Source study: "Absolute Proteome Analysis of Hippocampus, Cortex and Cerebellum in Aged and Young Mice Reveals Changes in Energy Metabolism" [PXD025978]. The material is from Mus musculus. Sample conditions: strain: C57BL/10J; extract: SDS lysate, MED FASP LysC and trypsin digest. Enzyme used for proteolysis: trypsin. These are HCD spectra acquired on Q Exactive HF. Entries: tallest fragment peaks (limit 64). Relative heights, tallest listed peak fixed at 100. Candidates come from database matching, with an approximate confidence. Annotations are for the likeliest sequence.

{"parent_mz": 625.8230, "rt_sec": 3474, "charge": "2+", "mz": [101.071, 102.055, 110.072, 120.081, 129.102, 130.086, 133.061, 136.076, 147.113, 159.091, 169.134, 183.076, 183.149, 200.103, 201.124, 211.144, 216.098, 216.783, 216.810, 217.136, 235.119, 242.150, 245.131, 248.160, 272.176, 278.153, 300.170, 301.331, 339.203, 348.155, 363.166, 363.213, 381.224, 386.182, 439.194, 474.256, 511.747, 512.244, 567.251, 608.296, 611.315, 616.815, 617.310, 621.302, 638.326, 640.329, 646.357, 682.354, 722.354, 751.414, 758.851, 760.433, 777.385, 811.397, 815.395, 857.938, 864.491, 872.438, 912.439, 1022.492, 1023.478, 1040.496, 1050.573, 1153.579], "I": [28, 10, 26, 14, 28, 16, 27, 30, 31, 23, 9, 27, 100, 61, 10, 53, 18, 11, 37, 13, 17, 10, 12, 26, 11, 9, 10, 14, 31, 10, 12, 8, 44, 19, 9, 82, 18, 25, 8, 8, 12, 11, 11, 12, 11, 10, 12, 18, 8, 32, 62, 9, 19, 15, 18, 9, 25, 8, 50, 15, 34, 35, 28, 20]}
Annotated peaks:
147.11: y1 +K
248.16: y2 +T
474.26: y4 +PE
611.32: y5 +H
682.35: y6 +A
811.40: y7 +E
912.44: y8 +T
1040.50: y9 +Q
1153.58: y10 +L
211.14: b2 +PL
339.20: b3 +Q
640.33: b6 +TEA
777.39: b7 +H
129.10: y1-H2O
130.09: y1-NH3
1022.49: y9-H2O
1023.48: y9-NH3
511.75: y9-H2O^2+
512.24: y9-NH3^2+
183.15: a2
616.82: parent-H2O^2+
617.31: parent-NH3^2+
235.12: int. HP
242.15: int. LQ
439.19: int. TEAH
101.07: immonium Q
102.06: immonium E
110.07: immonium H
Sequence: PLQTEAHPETK (prob. 99%)
PTMs: none
Theoretical neutral mass: 1249.6303 Da
Precursor mass error: +0.9 ppm
Share of listed intensity explained: 53%
Protein's organism: Mus musculus
Measured neutral mass: 1249.631 Da
Peptide ends: one end was not made by the enzyme
Order taken from the database: P8-E9